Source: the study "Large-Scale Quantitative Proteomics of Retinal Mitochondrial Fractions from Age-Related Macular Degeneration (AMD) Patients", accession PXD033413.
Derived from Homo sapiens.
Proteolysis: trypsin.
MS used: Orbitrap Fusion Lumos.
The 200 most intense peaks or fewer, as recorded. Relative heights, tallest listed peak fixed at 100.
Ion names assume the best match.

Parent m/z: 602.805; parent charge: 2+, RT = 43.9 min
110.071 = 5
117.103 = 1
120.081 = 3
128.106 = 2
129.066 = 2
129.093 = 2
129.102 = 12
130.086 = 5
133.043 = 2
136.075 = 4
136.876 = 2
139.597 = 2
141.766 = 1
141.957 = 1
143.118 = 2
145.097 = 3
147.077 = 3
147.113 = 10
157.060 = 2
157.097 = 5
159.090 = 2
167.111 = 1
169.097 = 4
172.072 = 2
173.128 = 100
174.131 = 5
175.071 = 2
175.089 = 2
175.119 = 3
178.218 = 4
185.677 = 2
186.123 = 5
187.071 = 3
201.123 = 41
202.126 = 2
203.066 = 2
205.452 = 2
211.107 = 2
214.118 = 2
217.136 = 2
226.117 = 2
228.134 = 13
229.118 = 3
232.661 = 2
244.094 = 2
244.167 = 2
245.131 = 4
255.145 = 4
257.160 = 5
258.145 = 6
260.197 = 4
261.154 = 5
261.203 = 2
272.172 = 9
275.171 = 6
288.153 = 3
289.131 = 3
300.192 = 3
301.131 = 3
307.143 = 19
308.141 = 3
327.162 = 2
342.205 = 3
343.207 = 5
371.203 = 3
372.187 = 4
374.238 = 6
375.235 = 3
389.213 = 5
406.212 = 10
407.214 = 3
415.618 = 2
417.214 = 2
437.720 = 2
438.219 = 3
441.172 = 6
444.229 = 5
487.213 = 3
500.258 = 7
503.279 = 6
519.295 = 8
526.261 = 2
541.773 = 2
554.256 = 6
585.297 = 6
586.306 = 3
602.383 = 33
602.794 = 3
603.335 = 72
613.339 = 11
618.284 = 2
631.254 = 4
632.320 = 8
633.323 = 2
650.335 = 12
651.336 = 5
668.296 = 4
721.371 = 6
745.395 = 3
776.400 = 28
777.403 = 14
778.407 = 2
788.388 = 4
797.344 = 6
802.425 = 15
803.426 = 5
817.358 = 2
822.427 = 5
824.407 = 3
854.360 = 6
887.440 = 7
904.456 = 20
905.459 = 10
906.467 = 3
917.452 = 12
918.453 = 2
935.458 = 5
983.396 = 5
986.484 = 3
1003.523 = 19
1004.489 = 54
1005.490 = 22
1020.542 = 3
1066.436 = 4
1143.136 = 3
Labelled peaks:
147.113	y1 +K
275.171	y2 +Q
374.238	y3 +V
503.279	y4 +E
632.320	y5 +E
745.395	y6 +L
802.425	y7 +G
917.452	y8 +D
1004.489	y9 +S
201.123	b2 +SL
288.153	b3 +S
129.102	y1-H2O
130.086	y1-NH3
257.160	y2-H2O
258.145	y2-NH3
986.484	y9-H2O
173.128	a2
174.131	a2 M+1
202.126	b2 M+1
633.323	y5 M+1
803.426	y7 M+1
918.453	y8 M+1
1005.490	y9 M+1
Assignment: SLSDGLEEVQK, probability 0.99
Molecular formula: C50H85N13O21
Theoretical neutral mass: 1203.5983 Da
Share of listed intensity explained: 37%
Cleavages seen: 9 of 10
Protein: Metaxin-2 (MTX2, O75431)
Taxon: Homo sapiens
Observed mass: 1203.595 Da
Cleavage: one end was not made by the enzyme
Residues whose order the peaks leave open: S1-L2